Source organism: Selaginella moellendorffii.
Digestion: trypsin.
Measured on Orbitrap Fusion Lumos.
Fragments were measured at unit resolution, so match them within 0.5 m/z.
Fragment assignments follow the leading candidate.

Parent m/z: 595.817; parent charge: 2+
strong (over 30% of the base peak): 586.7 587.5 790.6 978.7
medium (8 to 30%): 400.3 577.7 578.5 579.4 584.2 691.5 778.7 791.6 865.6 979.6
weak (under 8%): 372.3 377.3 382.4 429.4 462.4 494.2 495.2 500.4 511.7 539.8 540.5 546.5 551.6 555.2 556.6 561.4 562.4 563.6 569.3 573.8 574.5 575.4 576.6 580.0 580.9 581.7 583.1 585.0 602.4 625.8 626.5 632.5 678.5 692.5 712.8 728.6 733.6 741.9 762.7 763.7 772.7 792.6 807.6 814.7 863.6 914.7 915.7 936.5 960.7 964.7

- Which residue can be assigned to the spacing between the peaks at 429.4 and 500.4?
  The separation is 71.0, consistent with alanine (A) at residue mass 71.0.

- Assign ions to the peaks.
  y3 377.3, b4 429.4, b5 500.4, parent-H2O 2+ 586.7, y6 691.5, y6 isotope 692.5, b8 814.7, y8 863.6, y9-H2O 960.7, y9 978.7, y9 isotope 979.6

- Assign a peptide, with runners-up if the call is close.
  IVDTASQVTEK
Confidence in the match: 99%

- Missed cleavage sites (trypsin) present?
  No missed sites.

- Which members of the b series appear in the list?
  b4, b5 and b8.

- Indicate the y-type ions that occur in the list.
  y3, y6, y8 and y9.